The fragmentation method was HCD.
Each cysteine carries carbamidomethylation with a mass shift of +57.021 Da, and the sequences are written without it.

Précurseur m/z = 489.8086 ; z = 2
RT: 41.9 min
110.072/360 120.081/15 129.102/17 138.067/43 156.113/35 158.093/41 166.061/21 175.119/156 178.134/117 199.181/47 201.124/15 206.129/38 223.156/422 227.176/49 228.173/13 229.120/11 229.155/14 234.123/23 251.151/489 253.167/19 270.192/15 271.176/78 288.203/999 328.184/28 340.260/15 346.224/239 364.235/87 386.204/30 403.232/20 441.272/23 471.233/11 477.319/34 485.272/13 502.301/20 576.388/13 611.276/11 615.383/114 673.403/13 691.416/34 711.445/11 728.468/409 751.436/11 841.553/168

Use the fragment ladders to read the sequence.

The precursor sits at m/z 489.8086 with charge 2+, so the neutral mass is 977.603 Da.

The y series goes from the C-terminus, and its starting value is water plus a proton (19.018):
y1 175.119: +156.101 = R
y2 288.203: +113.084 = L/I
y3 403.232: +115.029 = D
y4 502.301: +99.069 = V
y5 615.383: +113.082 = L/I
y6 728.468: +113.085 = L/I
y7 841.553: +113.085 = L/I
From the final y ion to the whole peptide (MH+): 137.06 = H

From the N-terminus, the b series, with one proton (1.007) as its origin:
b2 251.151: +250.144 = a gap that could be H + L/I
b3 364.235: +113.084 = L/I
b4 477.319: +113.084 = L/I
b5 576.388: +99.069 = V
b6 691.416: +115.028 = D
From the final b ion to the full peptide (MH+, water subtracted): 269.18 = a gap that could be L/I + R

Result: HLILVDLR, 977.602 Da (calculated). The ladders do not distinguish L from I.

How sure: 99%
Fragment matches:
ion	m/z
y1 +R	175.119
y2 +L	288.203
y3 +D	403.232
y4 +V	502.301
y5 +L	615.383
y6 +I	728.468
y7 +L	841.553
b2 +HL	251.151
b3 +I	364.235
b4 +L	477.319
b5 +V	576.388
b6 +D	691.416
y1-17	158.093
y2-18	270.192
y2-17	271.176
y3-17	386.204
y4-17	485.272
y6-17	711.445
b3-18	346.224
b6-18	673.403
a2	223.156
int(LI-28)	199.181
int(DL-28)	201.124
int(LI)	227.176
int(DL)	229.120
int(LIL)	340.260
int(ILVD)	441.272
H immonium	110.072